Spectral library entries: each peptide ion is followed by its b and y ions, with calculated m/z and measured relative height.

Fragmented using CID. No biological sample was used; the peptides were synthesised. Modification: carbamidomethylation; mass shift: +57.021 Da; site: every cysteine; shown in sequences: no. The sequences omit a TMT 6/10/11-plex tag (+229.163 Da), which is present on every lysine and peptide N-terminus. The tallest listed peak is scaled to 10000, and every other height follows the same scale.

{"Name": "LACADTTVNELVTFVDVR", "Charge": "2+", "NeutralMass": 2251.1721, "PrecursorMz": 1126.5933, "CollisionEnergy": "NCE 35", "ions": [[343.254,1300,"b1"],[389.214,200,"y3"],[414.291,1200,"b2"],[488.283,400,"y4"],[539.301,300,"y9^2"],[574.322,2000,"b3"],[635.351,900,"y5"],[645.359,1400,"b4"],[736.399,2800,"y6"],[746.904,200,"y13^2"],[760.386,10000,"b5"],[804.417,100,"y14^2"],[835.467,1600,"y7"],[861.434,1700,"b6"],[919.951,500,"y16^2"],[948.551,2900,"y8"],[955.470,400,"y17^2"],[962.481,2400,"b7"],[1061.550,3301,"b8"],[1077.594,1500,"y9"],[1175.593,1801,"b9"],[1191.637,2600,"y10"],[1290.705,2100,"y11"],[1304.635,3101,"b10"],[1391.753,1500,"y12"],[1417.719,2500,"b11"],[1492.801,7202,"y13"],[1516.788,3000,"b12"],[1607.828,1500,"y14"],[1617.836,1000,"b13"],[1678.865,1100,"y15"],[1764.904,200,"b14"],[1838.895,1200,"y16"],[1863.972,600,"b15"],[1909.932,2100,"y17"],[1978.999,4900,"b16"]]}

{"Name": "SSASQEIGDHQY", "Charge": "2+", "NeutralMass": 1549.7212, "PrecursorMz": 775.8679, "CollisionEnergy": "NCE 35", "ions": [[310.140,400,"y2"],[317.202,100,"b1"],[404.234,200,"b2"],[447.199,1200,"y3"],[475.271,300,"b3"],[562.303,500,"b4"],[619.247,1300,"y5"],[621.302,4600,"b10^2"],[685.331,10000,"b11^2"],[690.362,800,"b5"],[732.331,1300,"y6"],[819.405,3101,"b6"],[861.374,300,"y7"],[932.489,3201,"b7"],[989.510,900,"b8"],[1076.464,300,"y9"],[1104.537,5000,"b9"],[1147.501,100,"y10"],[1234.533,200,"y11"],[1241.596,1700,"b10"]]}

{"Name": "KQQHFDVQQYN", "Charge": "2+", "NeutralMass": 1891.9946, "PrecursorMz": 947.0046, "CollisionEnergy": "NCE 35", "ions": [[424.183,100,"y3"],[552.241,100,"y4"],[564.340,700,"b5^2"],[587.428,800,"b1"],[621.853,7002,"b6^2"],[651.310,200,"y5"],[671.388,2200,"b7^2"],[715.487,700,"b2"],[735.417,5498,"b8^2"],[766.337,100,"y6"],[799.446,10000,"b9^2"],[843.545,1200,"b3"],[880.978,5298,"b10^2"],[913.405,400,"y7"],[980.604,1300,"b4"],[1050.464,400,"y8"],[1127.673,1100,"b5"],[1242.700,2900,"b6"],[1306.581,100,"y10"],[1341.768,1700,"b7"],[1469.827,500,"b8"]]}

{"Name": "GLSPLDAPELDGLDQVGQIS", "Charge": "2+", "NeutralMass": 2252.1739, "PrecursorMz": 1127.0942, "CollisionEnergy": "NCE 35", "ions": [[400.276,1579,"b2"],[487.308,2106,"b3"],[697.445,3686,"b5"],[746.368,1053,"y7"],[812.472,4213,"b6"],[883.509,10000,"b7"],[916.473,2632,"y9"],[1031.500,1579,"y10"],[1109.604,4740,"b9"],[1222.688,3159,"b10"],[1337.715,2632,"b11"],[1370.680,4740,"y13"],[1441.717,1579,"y14"],[1507.821,2632,"b13"],[1556.744,527,"y15"],[1750.906,527,"b15"],[1766.881,1579,"y17"],[1849.974,2632,"b16"],[1853.913,527,"y18"]]}